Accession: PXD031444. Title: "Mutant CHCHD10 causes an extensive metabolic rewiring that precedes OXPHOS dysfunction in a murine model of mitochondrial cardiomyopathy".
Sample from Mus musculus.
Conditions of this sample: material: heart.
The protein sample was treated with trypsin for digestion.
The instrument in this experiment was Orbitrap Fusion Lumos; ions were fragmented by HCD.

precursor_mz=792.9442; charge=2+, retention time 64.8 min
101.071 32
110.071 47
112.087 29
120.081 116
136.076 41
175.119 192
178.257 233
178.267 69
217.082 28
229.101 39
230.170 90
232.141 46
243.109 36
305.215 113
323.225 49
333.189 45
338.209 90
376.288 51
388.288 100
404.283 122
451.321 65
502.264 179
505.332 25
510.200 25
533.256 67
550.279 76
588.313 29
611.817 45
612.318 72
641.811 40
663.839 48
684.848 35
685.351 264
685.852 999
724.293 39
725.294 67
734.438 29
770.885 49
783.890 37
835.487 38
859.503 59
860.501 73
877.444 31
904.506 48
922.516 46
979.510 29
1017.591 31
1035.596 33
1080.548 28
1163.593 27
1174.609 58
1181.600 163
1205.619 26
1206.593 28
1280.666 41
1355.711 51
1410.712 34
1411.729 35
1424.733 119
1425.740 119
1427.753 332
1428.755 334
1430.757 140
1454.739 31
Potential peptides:
1. [TMTpro]-VTTQTSLPMFR: secure
PTMs: a TMTpro tag on the N-terminus
Calculated mass: 1583.8666 Da
Bonds covered: 8 of 10
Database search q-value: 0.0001
Species: Mus musculus
Precursor neutral mass: 1583.874 Da
Order not shown by the fragments: P8-F10
Fragment assignments: 101.071 imm Q | 112.087 imm R-NH3 | 120.081 imm F | 175.119 y1 | 305.215 cleaved tag | 376.288 a1 | 404.283 b1 | 505.332 b2 | 533.256 y4-NH3 | 550.279 y4 | 734.438 b4 | 835.487 b5 | 904.506 b6-H2O | 922.516 b6 | 979.510 y8 | 1017.591 b7-H2O | 1035.596 b7 | 1080.548 y9 | 1163.593 y10-H2O | 1181.600 y10